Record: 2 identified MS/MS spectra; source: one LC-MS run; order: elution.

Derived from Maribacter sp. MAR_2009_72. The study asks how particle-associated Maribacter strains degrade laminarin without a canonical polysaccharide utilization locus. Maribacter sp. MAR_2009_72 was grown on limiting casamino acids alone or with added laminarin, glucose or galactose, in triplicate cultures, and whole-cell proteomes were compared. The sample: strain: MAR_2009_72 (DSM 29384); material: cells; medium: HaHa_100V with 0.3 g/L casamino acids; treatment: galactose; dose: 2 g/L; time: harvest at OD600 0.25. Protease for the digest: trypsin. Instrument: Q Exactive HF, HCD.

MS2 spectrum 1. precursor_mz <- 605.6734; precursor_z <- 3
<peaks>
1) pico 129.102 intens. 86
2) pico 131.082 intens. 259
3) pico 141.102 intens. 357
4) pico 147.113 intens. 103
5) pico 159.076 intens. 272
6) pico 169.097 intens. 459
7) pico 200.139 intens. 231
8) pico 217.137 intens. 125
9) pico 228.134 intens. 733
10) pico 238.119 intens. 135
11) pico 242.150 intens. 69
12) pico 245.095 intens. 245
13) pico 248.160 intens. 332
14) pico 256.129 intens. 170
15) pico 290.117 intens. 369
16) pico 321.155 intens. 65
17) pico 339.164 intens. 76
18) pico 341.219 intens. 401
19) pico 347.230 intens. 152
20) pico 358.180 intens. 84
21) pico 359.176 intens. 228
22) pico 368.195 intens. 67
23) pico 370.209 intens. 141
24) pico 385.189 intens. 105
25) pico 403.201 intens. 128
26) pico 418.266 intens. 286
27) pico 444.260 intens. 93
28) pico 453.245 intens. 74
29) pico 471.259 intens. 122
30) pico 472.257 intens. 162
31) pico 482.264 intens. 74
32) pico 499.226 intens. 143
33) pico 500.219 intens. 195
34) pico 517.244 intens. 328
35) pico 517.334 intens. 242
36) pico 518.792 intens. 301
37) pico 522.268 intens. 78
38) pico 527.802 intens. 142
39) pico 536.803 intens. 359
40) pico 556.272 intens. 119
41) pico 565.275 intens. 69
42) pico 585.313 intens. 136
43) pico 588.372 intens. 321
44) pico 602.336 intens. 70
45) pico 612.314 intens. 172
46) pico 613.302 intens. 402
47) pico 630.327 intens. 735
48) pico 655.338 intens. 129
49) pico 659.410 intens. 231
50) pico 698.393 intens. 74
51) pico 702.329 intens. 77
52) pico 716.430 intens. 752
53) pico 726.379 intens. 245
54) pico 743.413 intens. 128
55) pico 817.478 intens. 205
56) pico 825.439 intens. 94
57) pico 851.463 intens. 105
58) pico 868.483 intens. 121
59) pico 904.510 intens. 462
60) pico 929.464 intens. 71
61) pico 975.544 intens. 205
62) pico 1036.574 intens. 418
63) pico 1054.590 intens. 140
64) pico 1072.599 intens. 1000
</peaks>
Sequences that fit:
1. SAMLNIIPASTGAAVAVTK - 99%
Mods: none
Order not shown by the fragments: S1-A2
Peak labels: y1-H2O (129.102), a2 (131.082), PA-CO internal (141.102), y1 (147.113), b2 (159.076), PA internal (169.097), LN-CO internal (200.139), LN internal (228.134), PAS-H2O internal (238.119), AAV internal (242.150), y2 (248.160), PAS internal (256.129), b3 (290.117), LNI internal (341.219), y3 (347.230), MLN internal (359.176), b4-H2O (385.189), b4 (403.201), y4 (418.266), MLNI internal (472.257), b5-NH3 (500.219), b5 (517.244), y5 (517.334), y12-H2O++ (527.802), y12++ (536.803), y6 (588.372), a6 (602.336), b6-H2O (612.314), b6-NH3 (613.302), b6 (630.327), y7 (659.410), y15-NH3++ (698.393), y8 (716.430), b7-NH3 (726.379), b7 (743.413), y9 (817.478), y10 (904.510), y11 (975.544), y12-H2O (1054.590), y12 (1072.599)

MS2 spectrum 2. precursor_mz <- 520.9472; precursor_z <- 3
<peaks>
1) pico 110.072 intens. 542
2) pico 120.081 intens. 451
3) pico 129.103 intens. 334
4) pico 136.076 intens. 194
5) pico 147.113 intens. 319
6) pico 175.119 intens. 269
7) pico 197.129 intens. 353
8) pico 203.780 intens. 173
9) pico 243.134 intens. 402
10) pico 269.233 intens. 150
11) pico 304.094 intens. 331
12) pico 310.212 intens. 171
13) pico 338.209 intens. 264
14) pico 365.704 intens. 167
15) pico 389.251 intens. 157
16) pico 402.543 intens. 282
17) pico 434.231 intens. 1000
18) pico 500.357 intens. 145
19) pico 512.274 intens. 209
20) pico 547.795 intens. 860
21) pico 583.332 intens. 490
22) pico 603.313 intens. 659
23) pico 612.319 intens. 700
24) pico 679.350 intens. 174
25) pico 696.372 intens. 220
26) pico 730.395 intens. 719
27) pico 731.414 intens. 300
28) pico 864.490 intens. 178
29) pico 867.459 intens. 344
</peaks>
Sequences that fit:
1. [Gln->pyro-Glu]-QLLEAGVHFGHLTR - 99%
Mods: cyclisation to pyroglutamate on the N-terminus
Order not shown by the fragments: Q1-L3, G6-V7, G10-H11, L12-T13
Peak labels: Imm-H (110.072), Imm-F (120.081), y1 (175.119), a2 (197.129), LE internal (243.134), a3 (310.212), b3 (338.209), y6++ (365.704), y3 (389.251), y7++ (434.231), y9++ (512.274), y10++ (547.795), y5 (583.332), y11-H2O++ (603.313), y11++ (612.319), y6 (730.395), y7 (867.459)